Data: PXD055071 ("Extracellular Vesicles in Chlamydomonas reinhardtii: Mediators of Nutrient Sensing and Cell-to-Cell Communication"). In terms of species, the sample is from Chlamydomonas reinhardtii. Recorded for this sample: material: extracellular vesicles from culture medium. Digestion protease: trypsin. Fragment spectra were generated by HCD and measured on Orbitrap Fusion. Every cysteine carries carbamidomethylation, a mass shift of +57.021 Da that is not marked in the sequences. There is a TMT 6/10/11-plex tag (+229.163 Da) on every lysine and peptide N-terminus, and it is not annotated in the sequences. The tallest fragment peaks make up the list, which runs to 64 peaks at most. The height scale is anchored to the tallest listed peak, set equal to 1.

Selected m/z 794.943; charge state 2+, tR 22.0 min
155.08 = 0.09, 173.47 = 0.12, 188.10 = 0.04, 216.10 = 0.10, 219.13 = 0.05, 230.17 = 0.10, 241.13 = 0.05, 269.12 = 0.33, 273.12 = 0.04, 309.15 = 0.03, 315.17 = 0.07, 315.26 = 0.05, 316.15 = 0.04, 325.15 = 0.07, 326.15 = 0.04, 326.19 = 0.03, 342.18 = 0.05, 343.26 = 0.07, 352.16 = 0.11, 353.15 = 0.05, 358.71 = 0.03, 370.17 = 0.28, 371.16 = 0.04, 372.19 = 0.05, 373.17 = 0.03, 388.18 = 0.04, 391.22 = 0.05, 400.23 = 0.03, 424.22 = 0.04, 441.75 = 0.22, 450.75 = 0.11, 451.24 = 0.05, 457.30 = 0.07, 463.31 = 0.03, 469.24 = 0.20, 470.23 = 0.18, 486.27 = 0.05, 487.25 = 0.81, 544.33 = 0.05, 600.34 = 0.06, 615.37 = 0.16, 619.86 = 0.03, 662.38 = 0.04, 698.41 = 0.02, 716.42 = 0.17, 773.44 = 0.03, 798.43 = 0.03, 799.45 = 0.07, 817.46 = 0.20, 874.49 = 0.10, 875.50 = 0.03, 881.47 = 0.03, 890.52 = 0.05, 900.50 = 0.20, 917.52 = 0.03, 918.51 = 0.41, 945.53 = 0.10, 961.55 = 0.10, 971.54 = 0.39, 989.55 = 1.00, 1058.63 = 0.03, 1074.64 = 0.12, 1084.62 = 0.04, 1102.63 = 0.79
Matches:
1. INSATTTALPGNTV: secure
Calculated monoisotopic mass: 1587.8671 Da
Bonds covered: 10 of 13
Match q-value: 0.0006
Source protein: Pherophorin domain-containing protein (CHLRE_09g396100v5, A0A2K3DD77)
Location: 40-53
Residues whose order the peaks leave open: P10-N12, T13-V14
Peak identities:
PG internal: 155.08
NT-CO internal: 188.10
NT internal: 216.10
y2: 219.13
cleaved tag: 230.17
PGN internal: 269.12
NSA internal: 273.12
y3-H2O: 315.17
a1: 315.26
y3-NH3: 316.15
b1: 343.26
PGNT internal: 370.17
y4-H2O: 372.19
y4-NH3: 373.17
b2: 457.30
y5-H2O: 469.24
y5-NH3: 470.23
y5: 487.25
b3: 544.33
y6: 600.34
b4: 615.37
b5-H2O: 698.41
b5: 716.42
b6-H2O: 799.45
b6: 817.46
a7: 890.52
b7-H2O: 900.50
b7: 918.51
a8: 961.55
b8-H2O: 971.54
b8: 989.55
a9: 1074.64
b9-H2O: 1084.62
b9: 1102.63